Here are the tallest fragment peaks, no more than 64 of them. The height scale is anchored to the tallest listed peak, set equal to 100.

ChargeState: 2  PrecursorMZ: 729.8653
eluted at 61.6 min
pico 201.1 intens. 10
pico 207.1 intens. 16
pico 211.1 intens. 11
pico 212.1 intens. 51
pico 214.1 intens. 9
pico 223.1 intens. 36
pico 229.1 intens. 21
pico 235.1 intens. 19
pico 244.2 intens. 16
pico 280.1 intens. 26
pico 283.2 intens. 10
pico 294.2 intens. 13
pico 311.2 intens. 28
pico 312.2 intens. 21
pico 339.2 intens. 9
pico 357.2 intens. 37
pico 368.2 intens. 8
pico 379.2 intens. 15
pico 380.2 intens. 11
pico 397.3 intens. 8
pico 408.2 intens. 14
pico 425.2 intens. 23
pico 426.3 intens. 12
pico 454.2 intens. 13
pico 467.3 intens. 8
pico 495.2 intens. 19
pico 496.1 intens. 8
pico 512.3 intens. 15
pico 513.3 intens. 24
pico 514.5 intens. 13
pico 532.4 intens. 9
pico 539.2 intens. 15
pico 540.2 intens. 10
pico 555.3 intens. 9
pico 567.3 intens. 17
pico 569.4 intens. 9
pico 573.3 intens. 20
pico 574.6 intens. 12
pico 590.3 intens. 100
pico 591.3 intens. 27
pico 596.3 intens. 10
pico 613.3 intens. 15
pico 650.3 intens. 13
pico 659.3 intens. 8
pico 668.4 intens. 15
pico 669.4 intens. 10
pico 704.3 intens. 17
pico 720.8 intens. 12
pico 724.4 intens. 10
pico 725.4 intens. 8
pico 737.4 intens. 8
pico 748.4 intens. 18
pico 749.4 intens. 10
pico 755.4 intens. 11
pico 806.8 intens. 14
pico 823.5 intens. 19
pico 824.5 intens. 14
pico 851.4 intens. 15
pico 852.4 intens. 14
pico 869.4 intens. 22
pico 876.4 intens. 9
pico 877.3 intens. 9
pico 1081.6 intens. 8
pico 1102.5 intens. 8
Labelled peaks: 201.1 (a2), 211.1 (b2-H2O), 223.1 (y2), 229.1 (b2), 280.1 (y3), 339.2 (b3-H2O), 357.2 (b3), 379.2 (y4), 454.2 (b4), 539.2 (a5), 567.3 (b5), 590.3 (y6), 591.3 (y6 13C), 650.3 (b6-H2O), 668.4 (b6), 704.3 (y7), 720.8 (precursor-H2O 2+), 737.4 (b7-H2O), 755.4 (b7), 851.4 (b8-H2O), 869.4 (b8), 1102.5 (y11)
Best candidate: LDQPLTSNPNVGGF, almost certain
Chemical formula: C64H99N17O22
Calculated mass: 1457.7151 Da
Precursor mass error: +0.7 ppm
Matched intensity: 44%
Bonds covered: 10 of 13
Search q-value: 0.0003
Peptide ends: one end was not made by the enzyme
Residues the ladder does not order: L1-D2, P9-N10, G13-F14

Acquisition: Species: Arabidopsis thaliana. Sample details: genotype: DCS5 overexpression (YFP tag); treatment: immunoprecipitation bait DCS5 (YFP tag). Proteolytic enzyme: trypsin. Peptides were fragmented with HCD and the spectra were recorded on Orbitrap Fusion. Fragment masses are of low resolution, good to about 0.5 m/z.